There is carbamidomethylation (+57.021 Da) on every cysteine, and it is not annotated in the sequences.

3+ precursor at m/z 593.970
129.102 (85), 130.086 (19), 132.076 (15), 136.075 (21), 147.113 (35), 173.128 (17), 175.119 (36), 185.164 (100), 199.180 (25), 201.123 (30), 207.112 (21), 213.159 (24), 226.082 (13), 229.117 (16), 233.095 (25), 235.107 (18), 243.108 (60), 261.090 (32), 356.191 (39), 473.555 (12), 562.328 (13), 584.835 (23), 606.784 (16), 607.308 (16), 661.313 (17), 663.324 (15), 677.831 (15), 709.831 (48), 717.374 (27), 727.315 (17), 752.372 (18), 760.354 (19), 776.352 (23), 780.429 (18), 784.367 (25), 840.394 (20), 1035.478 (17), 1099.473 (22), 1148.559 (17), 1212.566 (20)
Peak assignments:
y1: 147.113
y10: 1099.473
y11: 1212.566
y11++: 606.784
y12++: 663.324
y14++: 784.367
b2: 213.159
y1-H2O: 129.102
y1-NH3: 130.086
y10-CH4SO: 1035.478
y11-CH4SO: 1148.559
y14-CH4SO++: 752.372
a2: 185.164
internal-INQ: 356.191
Proposed sequence: VINQILTEM[+15.9949]DGM[+15.9949]GAKK [90%]
Modifications: oxidation on M9 and oxidation on M12
Chemical formula: C74H130N20O26S2
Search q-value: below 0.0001
Protein: vesicle-fusing ATPase (A0A7M7G6V3)
Residues: 598-613
Observed mass: 1778.888 Da
Order not fixed by the main ion series: V1-I2, N3-Q4, T7-K15

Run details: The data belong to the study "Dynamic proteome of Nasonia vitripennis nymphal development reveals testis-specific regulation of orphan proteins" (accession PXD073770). The sample analysed here came from Nasonia vitripennis. Proteins were subjected to digestion with trypsin. MS used: Q Exactive HF.